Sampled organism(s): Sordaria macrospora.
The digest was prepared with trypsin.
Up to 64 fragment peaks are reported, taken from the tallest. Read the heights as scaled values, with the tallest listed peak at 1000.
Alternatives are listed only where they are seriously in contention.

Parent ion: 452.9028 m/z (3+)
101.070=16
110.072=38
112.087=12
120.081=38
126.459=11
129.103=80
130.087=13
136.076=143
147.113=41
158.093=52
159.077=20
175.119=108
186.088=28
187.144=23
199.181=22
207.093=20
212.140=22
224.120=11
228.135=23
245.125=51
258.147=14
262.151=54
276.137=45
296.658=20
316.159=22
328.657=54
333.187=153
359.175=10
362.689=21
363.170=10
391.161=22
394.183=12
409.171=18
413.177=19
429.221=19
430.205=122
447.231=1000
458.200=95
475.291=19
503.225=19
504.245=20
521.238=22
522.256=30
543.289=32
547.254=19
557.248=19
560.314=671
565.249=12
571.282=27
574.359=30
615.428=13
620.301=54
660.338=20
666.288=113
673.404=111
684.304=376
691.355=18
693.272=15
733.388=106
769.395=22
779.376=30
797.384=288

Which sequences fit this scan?
M(ox)KTGSYLINASR (confidence 98%)

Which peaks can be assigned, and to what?
R-NH3 immonium at 112.087; Y immonium at 136.076; y1-NH3 at 158.093; internal TG at 159.077; y1 at 175.119; internal NA at 186.088; b2-CH4SO at 212.140; y4^2 at 224.120; internal IN at 228.135; y2-NH3 at 245.125; y2 at 262.151; b2 at 276.137; y3-NH3 at 316.159; y3 at 333.187; b3-H2O at 359.175; internal TGSY at 409.171; y4-H2O at 429.221; y4-NH3 at 430.205; y4 at 447.231; b5-H2O at 503.225; b9-NH3^2 at 504.245; b5 at 521.238; y5-NH3 at 543.289; y5 at 560.314; b6-CH4SO at 620.301; b6-H2O at 666.288; y6 at 673.404; b6 at 684.304; b7-CH4SO at 733.388; a7 at 769.395; b7-H2O at 779.376; b7 at 797.384